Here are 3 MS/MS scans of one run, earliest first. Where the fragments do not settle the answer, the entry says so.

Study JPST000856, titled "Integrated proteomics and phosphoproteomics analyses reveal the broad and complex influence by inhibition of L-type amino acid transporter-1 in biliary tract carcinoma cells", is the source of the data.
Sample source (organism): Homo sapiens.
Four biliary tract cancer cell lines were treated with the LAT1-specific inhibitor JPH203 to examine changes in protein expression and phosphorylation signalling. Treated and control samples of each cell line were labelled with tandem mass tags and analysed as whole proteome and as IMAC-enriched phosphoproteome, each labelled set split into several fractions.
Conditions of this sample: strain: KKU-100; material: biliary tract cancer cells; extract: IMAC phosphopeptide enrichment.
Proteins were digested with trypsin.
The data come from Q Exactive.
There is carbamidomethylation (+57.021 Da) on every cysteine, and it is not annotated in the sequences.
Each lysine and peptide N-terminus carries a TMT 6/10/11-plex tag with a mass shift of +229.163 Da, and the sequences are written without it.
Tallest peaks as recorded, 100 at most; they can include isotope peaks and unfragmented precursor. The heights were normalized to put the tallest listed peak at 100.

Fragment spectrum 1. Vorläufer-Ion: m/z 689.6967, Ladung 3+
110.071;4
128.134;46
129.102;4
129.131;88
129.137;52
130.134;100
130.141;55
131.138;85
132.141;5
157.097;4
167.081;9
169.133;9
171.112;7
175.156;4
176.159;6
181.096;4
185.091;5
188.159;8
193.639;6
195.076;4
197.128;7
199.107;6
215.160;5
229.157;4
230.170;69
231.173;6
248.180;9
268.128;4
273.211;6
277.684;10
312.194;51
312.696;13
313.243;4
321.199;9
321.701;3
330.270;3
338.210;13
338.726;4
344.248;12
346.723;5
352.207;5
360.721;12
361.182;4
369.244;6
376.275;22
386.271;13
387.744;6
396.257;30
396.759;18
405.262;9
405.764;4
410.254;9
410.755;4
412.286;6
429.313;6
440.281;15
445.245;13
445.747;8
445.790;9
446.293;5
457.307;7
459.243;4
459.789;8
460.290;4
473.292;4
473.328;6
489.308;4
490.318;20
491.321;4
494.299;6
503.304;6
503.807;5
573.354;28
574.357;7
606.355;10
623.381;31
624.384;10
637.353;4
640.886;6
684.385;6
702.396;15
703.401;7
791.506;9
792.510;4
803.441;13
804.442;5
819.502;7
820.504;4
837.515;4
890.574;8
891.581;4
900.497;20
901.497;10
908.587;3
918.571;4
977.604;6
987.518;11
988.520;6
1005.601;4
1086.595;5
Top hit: RAPS(ph)PVVSPTEM(ox)NK
Estimated probability: 99%
Molecular formula: C80[13C]8H150N21[15N]2O29PS
Theoretical neutral mass: 2066.0637 Da
Precursor error: +2.2 ppm
Matched peaks: y1 at 376.275, y2 at 490.318, y3 at 637.353, b1 at 386.271, b1^2 at 193.639, b2 at 457.307, b2^2 at 229.157, b3^2 at 277.684, b4^2 at 361.182, b6^2 at 459.243, y2-NH3 at 473.292, y3-CH4SO at 573.354, y4-CH4SO at 702.396, y5-CH4SO at 803.441, y6-CH4SO at 900.497, y8-CH4SO at 1086.595, b2-NH3 at 440.281, b4-H3PO4 at 623.381, b4-H3PO4^2 at 312.194, b5-H3PO4^2 at 360.721, b6-H3PO4 at 819.502, b6-H3PO4^2 at 410.254, b7-H3PO4 at 918.571, b7-H3PO4^2 at 459.789, b8-H3PO4 at 1005.601, b8-H3PO4^2 at 503.304, a2 at 429.313, tag ion at 230.170, tag reporter at 128.134, tag reporter at 129.131, tag reporter at 129.137, tag reporter at 130.134, tag reporter at 130.141, tag reporter at 131.138, tag reporter iso1 at 132.141, tag ion iso1 at 231.173, b4-H3PO4^2 iso1 at 312.696, b6-H3PO4^2 iso1 at 410.755, b7-H3PO4^2 iso1 at 460.290, y2 iso1 at 491.321, b8-H3PO4^2 iso1 at 503.807, y3-CH4SO iso1 at 574.357, b4-H3PO4 iso1 at 624.384, y4-CH4SO iso1 at 703.401, y5-CH4SO iso1 at 804.442, b6-H3PO4 iso1 at 820.504, y6-CH4SO iso1 at 901.497

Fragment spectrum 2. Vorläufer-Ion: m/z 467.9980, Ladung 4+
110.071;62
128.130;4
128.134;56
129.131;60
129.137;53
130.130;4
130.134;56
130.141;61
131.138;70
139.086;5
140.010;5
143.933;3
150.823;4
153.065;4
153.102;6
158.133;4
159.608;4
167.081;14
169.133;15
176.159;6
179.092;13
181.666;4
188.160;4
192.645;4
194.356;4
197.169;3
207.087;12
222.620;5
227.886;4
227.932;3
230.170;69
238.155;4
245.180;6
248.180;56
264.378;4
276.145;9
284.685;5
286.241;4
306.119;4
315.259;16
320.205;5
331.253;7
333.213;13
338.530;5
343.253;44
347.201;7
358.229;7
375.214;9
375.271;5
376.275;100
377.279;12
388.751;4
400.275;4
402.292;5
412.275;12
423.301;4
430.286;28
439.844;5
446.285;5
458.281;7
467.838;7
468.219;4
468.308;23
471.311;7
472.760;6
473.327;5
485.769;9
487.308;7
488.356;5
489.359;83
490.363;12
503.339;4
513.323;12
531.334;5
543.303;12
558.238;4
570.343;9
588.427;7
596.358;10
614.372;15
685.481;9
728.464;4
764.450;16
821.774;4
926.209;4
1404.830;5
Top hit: LSTT(ph)PAHS(ph)PVLK
Estimated probability: 98%
Molecular formula: C72[13C]8H137N17[15N]2O27P2
Theoretical neutral mass: 1867.9616 Da
Precursor error: +0.7 ppm
Matched peaks: y1 at 376.275, y2 at 489.359, y2^2 at 245.180, y3 at 588.427, y4 at 685.481, b1 at 343.253, b2 at 430.286, b3 at 531.334, y6-H3PO4^2 at 446.285, b2-H2O at 412.275, b3-H2O at 513.323, b4-H3PO4 at 614.372, a1 at 315.259, a2 at 402.292, a3 at 503.339, immonium H at 110.071, tag ion at 230.170, tag reporter at 128.130, tag reporter at 128.134, tag reporter at 129.131, tag reporter at 129.137, tag reporter at 130.130, tag reporter at 130.134, tag reporter at 130.141, tag reporter at 131.138, y1 iso1 at 377.279, y2 iso1 at 490.363

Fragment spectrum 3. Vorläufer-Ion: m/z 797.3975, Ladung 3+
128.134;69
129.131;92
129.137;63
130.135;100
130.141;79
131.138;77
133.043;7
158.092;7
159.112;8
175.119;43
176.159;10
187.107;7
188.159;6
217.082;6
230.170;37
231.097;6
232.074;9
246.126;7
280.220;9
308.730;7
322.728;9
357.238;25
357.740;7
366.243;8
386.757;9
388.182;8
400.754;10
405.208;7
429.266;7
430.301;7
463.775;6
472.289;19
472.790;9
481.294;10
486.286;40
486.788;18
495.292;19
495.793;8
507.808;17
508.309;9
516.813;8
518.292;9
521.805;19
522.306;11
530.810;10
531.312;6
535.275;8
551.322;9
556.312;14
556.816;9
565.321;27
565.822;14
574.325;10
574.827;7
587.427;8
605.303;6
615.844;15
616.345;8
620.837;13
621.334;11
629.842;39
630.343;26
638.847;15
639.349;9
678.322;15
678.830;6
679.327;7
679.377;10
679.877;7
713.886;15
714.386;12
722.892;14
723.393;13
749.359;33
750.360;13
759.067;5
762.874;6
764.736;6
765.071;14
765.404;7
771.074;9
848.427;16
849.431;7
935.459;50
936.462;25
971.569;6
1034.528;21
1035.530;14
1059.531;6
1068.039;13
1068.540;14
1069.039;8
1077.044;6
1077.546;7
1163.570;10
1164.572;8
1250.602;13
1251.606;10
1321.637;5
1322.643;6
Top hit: KGSS(ph)GNASEVSVACLTER
Estimated probability: 50%
Other candidates: KGS(ph)SGNASEVSVACLTER (45%)
Localization is not certain.
Matched peaks (top candidate): y1 at 175.119, y3 at 405.208, y4 at 518.292, y5 at 678.322, y6 at 749.359, y7 at 848.427, y8 at 935.459, y9 at 1034.528, y10 at 1163.570, y11 at 1250.602, y12 at 1321.637, b1 at 587.427, b2^2 at 322.728, b3^2 at 366.243, b6^2 at 535.275, y1-NH3 at 158.092, y3-NH3 at 388.182, b3-H2O^2 at 357.238, b4-H3PO4^2 at 400.754, b5-H3PO4^2 at 429.266, b6-H3PO4 at 971.569, b6-H3PO4^2 at 486.286, b7-H3PO4^2 at 521.805, b8-H3PO4^2 at 565.321, b8-H2O^2 at 605.303, b9-H3PO4^2 at 629.842, b10-H3PO4^2 at 679.377, b11-H3PO4^2 at 722.892, b11-H2O^2 at 762.874, precursor-H3PO4^3 at 764.736, internal VS-CO at 159.112, internal VS at 187.107, internal SE at 217.082, internal TE at 231.097, internal AC at 232.074, immonium C(cam) at 133.043, tag ion at 230.170, tag reporter at 128.134, tag reporter at 129.131, tag reporter at 129.137, tag reporter at 130.135, tag reporter at 130.141, tag reporter at 131.138, b3-H2O^2 iso1 at 357.740, b6-H3PO4^2 iso1 at 486.788, b7-H3PO4^2 iso1 at 522.306, b8-H3PO4^2 iso1 at 565.822, b9-H3PO4^2 iso1 at 630.343, y5 iso1 at 679.327, b10-H3PO4^2 iso1 at 679.877, b11-H3PO4^2 iso1 at 723.393, y6 iso1 at 750.360, precursor-H3PO4^3 iso1 at 765.071, precursor-H3PO4^3 iso2 at 765.404, y7 iso1 at 849.431, y8 iso1 at 936.462, y9 iso1 at 1035.530, y10 iso1 at 1164.572, y11 iso1 at 1251.606, y12 iso1 at 1322.643